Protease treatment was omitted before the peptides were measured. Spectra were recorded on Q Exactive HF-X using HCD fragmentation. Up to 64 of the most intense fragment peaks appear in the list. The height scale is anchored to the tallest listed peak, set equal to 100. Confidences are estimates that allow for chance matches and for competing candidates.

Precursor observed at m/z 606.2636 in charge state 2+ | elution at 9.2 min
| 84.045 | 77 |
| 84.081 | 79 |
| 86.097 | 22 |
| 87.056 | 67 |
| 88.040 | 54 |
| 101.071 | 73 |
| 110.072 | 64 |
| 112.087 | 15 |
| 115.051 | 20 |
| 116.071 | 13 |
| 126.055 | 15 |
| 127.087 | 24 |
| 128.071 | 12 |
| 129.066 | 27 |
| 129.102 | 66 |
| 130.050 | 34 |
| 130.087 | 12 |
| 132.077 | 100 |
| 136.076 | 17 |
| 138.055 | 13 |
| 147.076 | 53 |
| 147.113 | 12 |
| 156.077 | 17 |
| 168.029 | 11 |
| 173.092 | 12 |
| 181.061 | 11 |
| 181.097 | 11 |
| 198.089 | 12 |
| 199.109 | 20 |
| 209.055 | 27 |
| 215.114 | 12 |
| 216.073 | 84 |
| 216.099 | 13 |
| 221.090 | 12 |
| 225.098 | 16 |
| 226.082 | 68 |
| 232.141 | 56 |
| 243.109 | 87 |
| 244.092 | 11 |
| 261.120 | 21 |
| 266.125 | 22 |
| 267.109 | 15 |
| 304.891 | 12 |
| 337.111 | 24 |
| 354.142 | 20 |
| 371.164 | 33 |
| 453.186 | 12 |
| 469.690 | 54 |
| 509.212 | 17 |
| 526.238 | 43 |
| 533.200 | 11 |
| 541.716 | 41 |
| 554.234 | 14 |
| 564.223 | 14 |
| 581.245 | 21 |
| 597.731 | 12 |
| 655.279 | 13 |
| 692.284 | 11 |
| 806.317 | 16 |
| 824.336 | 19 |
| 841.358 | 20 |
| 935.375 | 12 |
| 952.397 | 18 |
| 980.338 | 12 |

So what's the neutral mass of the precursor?
Subtract 1.00728 from the m/z and multiply the result by 2: 1210.513 Da.

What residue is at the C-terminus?
Glutamine, symbol Q.

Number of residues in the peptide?
Length: 9 residues.

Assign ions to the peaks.
147.076 y1, 261.120 y2, 526.238 y4, 655.279 y5, 841.358 y6, 243.109 b2, 371.164 b3, 129.066 y1-H2O, 130.050 y1-NH3, 244.092 y2-NH3, 509.212 y4-NH3, 824.336 y6-NH3, 952.397 y7-NH3, 225.098 b2-H2O, 226.082 b2-NH3, 354.142 b3-NH3, 806.317 b6-NH3, 87.056 a1, 215.114 a2, 453.186 int(WEH), 581.245 int(QWEH), 84.045 imm. E-H2O, 101.071 imm. Q, 110.072 imm. H

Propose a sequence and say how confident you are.
NQQWEHQNQ
ID confidence: near certain

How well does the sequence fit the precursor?
The m/z should be 606.2631 in theory, so the error is +0.9 ppm.